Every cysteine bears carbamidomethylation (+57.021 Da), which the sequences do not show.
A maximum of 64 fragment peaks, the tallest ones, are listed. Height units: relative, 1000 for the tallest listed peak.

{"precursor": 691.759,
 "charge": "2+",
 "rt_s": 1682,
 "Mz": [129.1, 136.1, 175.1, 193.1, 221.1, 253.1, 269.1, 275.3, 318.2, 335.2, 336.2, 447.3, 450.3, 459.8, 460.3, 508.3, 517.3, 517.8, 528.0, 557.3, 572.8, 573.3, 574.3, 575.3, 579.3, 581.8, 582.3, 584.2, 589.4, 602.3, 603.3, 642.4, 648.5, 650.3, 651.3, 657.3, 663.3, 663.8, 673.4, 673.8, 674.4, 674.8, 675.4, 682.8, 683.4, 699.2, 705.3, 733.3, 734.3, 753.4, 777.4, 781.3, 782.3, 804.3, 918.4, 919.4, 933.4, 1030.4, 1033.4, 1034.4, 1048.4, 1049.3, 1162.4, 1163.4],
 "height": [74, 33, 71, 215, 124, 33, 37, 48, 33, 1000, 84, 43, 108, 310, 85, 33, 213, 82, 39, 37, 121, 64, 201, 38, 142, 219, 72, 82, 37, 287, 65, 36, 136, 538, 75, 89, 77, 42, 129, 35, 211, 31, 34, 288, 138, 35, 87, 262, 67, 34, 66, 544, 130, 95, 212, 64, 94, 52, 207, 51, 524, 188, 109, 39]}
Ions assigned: 335.2 y2, 781.3 y6, 650.3 y5, 1048.4 b9, 459.8 y7++, 682.8 parent-H2O++, 602.3 b5, 733.3 b6, 581.8 y9++, 193.1 a2, 517.3 y8++, 918.4 y7, 1033.4 y8, 574.3 a5, 1049.3 b9 isotope, 579.3 y4, 782.3 y6 isotope, 221.1 b2, 572.8 y9-H2O++, 1162.4 y9, 450.3 y3, 804.3 b7, 933.4 b8, 705.3 a6, 584.2 b5-H2O, 663.3 y10++, 651.3 y5 isotope, 175.1 y1, 734.3 b6 isotope, 603.3 b5 isotope, 919.4 y7 isotope, 1030.4 b9-H2O, 1034.4 y8 isotope, 447.3 b4-H2O, 1163.4 y9 isotope, 318.2 y2-NH3, 136.1 imm(Y)
Peptide matches:
  GYEDHMAEDCR: very high
PTMs: only the fixed ones
Backbone bonds with an ion: 10 of 10
From protein: ELAV-like protein 1 (ELAVL1, Q15717)
Location: 4-14
Organism: Homo sapiens
Specificity: one end was not made by the enzyme

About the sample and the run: The sample analysed here came from Homo sapiens. Proteolysis was carried out with trypsin. Instrument = Orbitrap Fusion Lumos; fragmentation = HCD. Low-resolution MS/MS; allow 0.5 m/z on fragment masses.